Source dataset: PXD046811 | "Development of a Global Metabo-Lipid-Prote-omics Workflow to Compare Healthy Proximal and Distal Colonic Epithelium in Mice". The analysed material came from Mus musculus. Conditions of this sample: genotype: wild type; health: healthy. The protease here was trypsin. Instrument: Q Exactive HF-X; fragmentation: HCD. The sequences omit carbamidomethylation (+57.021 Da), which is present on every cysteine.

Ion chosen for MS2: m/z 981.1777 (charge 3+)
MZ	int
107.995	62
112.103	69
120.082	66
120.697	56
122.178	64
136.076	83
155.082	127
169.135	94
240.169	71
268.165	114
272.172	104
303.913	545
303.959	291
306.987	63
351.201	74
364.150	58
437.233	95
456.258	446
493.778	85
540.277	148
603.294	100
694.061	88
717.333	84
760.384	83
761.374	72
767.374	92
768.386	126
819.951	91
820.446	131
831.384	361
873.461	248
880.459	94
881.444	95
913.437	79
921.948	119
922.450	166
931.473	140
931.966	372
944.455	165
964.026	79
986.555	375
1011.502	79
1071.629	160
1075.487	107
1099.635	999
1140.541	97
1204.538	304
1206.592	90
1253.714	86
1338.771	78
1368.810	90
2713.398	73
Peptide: RVPFMELIIPGITNGVEMLNNM(+15.99)PSPR - 99%
Modifications: oxidation on M22
Share of listed intensity explained: 62%
Bonds covered: 14 of 25
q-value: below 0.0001
Protein match: Sulfotransferase 1 family member D1 (Sult1d1, Q3UZZ6)
Location: 78-103
Taxon: Mus musculus
Observed mass: 2940.511 Da
Fragment matches:
1099.635,b(9)
456.258,y(4)
986.555,b(8)
831.384,y(7)
1204.538,y(10)
873.461,b(7)
922.450,y(17)++ M+1
944.455,y(8)
540.277,internal PGITNG
820.446,b(15)++ M+1
155.082,internal PG
921.948,y(17)++
268.165,internal IPG
1075.487,y(9)
272.172,y(2)
603.294,y(5)
1140.541,y(10)-CH4SO
437.233,b(7)++
880.459,y(8)-CH4SO
819.951,b(15)++
1253.714,b(11)
493.778,b(8)++
717.333,y(6)
760.384,b(6)
1011.502,y(9)-CH4SO
913.437,y(17)-NH3++
120.082,immonium F